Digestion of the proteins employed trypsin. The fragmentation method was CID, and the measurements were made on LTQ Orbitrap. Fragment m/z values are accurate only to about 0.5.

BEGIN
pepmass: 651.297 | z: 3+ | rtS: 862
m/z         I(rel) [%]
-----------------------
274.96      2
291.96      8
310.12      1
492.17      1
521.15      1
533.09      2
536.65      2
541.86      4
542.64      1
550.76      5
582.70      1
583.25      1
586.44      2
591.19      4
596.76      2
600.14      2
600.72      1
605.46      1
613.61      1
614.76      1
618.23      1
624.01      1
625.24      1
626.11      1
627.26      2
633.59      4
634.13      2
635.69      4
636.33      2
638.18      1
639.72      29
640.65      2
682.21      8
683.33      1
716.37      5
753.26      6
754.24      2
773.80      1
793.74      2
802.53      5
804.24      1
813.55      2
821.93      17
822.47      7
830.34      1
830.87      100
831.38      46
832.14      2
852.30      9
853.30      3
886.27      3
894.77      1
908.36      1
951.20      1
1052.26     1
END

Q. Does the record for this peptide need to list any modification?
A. No, there is none to report.

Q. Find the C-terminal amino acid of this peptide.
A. Lysine, i.e. K.

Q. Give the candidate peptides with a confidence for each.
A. YQGGDNAGHTVVAGGEEYK
Estimated probability: 0.99

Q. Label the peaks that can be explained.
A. 274.96 (b2-NH3), 291.96 (b2), 550.76 (b11++), 600.14 (b12++), 635.69 (b13++), 682.21 (y6), 683.33 (y6 isotope), 716.37 (y14++), 753.26 (y7), 754.24 (y7 isotope), 802.53 (y16++), 821.93 (b17++ or y17-H2O++), 830.87 (y17++), 852.30 (y8), 853.30 (y8 isotope)

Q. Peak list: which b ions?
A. b2, b11, b12 and b13.

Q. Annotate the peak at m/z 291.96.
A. Identity of m/z 291.96: b2 - the first 2 residues (YQ), charge 1+.